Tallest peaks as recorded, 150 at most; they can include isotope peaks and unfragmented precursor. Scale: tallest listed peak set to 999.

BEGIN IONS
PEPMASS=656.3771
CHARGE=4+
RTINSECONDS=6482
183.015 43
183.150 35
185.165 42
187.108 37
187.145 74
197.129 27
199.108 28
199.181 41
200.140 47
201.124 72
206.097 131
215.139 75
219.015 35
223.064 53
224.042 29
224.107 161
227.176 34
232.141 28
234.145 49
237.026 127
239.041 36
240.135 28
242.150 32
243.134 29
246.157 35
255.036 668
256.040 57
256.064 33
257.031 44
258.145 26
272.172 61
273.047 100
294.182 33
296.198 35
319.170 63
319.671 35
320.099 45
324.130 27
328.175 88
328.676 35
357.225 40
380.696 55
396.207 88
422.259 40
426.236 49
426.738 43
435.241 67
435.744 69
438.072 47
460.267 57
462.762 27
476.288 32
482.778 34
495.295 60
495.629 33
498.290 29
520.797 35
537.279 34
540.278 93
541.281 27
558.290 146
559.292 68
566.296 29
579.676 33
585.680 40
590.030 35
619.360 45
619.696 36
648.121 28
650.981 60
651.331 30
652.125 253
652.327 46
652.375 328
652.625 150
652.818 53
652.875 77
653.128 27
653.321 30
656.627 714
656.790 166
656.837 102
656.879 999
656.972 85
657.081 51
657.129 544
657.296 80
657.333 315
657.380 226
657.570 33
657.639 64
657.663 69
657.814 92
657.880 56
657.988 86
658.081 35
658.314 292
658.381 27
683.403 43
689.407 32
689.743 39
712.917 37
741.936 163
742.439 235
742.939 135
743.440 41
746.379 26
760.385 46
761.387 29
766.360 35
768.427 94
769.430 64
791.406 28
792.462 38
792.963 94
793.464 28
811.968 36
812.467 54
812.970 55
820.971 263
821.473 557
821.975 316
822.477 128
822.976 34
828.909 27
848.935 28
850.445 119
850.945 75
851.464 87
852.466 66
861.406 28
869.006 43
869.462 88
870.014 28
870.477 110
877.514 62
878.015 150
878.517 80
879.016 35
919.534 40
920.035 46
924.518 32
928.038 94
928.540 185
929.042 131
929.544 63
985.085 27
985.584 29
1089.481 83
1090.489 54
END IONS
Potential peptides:
1) KASSPSPLTIGTPESQRKPSIILSK: strong
Monoisotopic mass: 2621.4752 Da; Cleavages seen: 10 of 24; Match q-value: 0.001; From protein: mRNA-decapping enzyme 1A (DCP1A, Q9NPI6); Location: 520-544; Order taken from the database: K1-A2, S3-S6, P13-Q16, R17-L23, S24-K25
Explained peaks: 652.375: parent-NH3 4+ isotope, 820.971: y15 2+, 652.125: parent-NH3 4+, 742.439: y13 2+ isotope, 928.540: y17 2+ isotope, 741.936: y13 2+, 652.625: parent-NH3 4+ 2nd isotope, 558.290: b6, 742.939: y13 2+ 2nd isotope, 929.042: y17 2+ 2nd isotope, 768.427: b8, 928.038: y17 2+, 540.278: b6-H2O, 328.175: b7 2+, 851.464: b9-H2O, 652.875: parent-NH3 4+ 3rd isotope, 435.744: b9 2+ isotope, 559.292: b6 isotope, 435.241: b9 2+, 852.466: b9-H2O isotope, 769.430: b8 isotope, 929.544: y17 2+ 3rd isotope, 319.170: b7-H2O 2+, 877.514: y16 2+, 812.970: y15-H2O 2+ 2nd isotope, 812.467: y15-H2O 2+ isotope, 426.236: b9-H2O 2+, 234.145: y2, 200.140: b2, 426.738: b9-H2O 2+ isotope, 869.006: y16-NH3 2+, 743.440: y13 2+ 3rd isotope, 792.462: y14 2+, 811.968: y15-H2O 2+, 319.671: b7-H2O 2+ isotope, 328.676: b7 2+ isotope, 482.778: b10-H2O 2+, 791.406: b16 2+, 541.281: b6-H2O isotope

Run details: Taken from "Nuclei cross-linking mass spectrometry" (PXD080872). The sample analysed here came from Homo sapiens. Isolated nuclei cross-linked with 4 mM Azide-A-DSBSO, lysed in urea, digested with LysC/trypsin, DBCO-bead enrichment, SEC then high-pH fractionation; nano-LC C18 3 h gradients on Orbitrap Exploris 480 with FAIMS, stepped HCD. The sample: run type: fraction series; strain: HEK293; material: isolated nuclei; treatment: cross-linked with Azide-A-DSBSO; dose: 4 mM; extract: DBCO-enriched cross-linked peptides. The protein sample was treated with trypsin for digestion. MS instrument: Orbitrap Exploris 480 | fragmentation: HCD.